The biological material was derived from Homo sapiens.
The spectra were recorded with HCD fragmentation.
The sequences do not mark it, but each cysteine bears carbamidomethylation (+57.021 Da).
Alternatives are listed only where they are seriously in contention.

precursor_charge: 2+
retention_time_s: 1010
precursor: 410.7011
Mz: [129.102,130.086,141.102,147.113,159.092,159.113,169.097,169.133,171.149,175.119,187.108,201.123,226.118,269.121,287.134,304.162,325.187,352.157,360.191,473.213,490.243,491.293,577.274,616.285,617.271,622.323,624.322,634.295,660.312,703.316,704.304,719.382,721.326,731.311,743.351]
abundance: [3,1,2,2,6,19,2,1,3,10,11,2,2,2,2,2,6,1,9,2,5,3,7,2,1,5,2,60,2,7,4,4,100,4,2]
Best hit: VSGSWER
Posterior probability: 99%
Mods: none | Monoisotopic mass: 819.3875 Da | Intensity explained: 82% | Bond coverage: 6 of 6 | Taxon: Homo sapiens
Fragment annotation:
175.119	y1
304.162	y2
490.243	y3
577.274	y4
634.295	y5
721.326	y6
187.108	b2
287.134	y2-17
473.213	y3-17
616.285	y5-18
617.271	y5-17
703.316	y6-18
704.304	y6-17
169.097	b2-18
226.118	b3-18
159.113	a2
159.092	imm(W)